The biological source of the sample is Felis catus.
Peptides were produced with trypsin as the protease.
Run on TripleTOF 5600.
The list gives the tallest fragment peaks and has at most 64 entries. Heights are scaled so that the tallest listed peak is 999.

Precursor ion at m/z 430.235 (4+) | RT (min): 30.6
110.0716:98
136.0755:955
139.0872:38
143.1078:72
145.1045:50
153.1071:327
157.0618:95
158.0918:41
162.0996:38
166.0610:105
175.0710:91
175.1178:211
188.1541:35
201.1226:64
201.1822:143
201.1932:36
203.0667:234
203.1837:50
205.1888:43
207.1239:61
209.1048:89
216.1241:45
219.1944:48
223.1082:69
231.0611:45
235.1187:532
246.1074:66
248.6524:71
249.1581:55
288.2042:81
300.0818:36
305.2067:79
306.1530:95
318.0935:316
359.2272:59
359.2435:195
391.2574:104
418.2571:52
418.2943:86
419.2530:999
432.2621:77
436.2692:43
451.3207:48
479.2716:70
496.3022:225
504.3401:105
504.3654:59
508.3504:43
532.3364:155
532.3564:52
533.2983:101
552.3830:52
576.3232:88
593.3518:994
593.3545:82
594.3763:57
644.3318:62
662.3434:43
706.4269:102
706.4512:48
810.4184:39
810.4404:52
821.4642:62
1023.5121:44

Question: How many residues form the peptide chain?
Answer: Number of residues: 12.

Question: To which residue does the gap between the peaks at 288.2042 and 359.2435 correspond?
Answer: Gap: 71.0393 | Match: alanine (A) | Residue mass: 71.0371

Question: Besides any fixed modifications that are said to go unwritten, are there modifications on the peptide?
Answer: Yes. To report: an iTRAQ 8-plex tag on the N-terminus.

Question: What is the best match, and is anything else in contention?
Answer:
- (itraq8)-NLYSDDIPHALR [firm, 99%]

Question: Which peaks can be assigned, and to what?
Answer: 419.2530: b1; 593.3518: y5; 136.0755: Y immonium; 235.1187: internal PH; 318.0935: internal SDD; 203.0667: internal SD; 496.3022: y4; 175.1178: y1; 359.2435: y3; 532.3364: b2; 504.3401: a2; 391.2574: a1; 706.4269: y6; 110.0716: H immonium; 306.1530: internal PHA; 175.0710: internal SD-28; 209.1048: internal HA; 576.3232: y5-17; 288.2042: y2; 248.6524: y4^2; 479.2716: y4-17; 821.4642: y7; 207.1239: internal PH-28; 231.0611: internal DD; 1023.5121: y9; 158.0918: y1-17; 300.0818: internal SDD-18

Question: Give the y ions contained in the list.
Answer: y1, y2, y3, y4, y5, y6, y7 and y9.

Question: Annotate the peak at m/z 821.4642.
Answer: m/z 821.4642, ion y7, the last 7 residues (DIPHALR), charge 1+.

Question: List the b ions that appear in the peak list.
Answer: b1 and b2.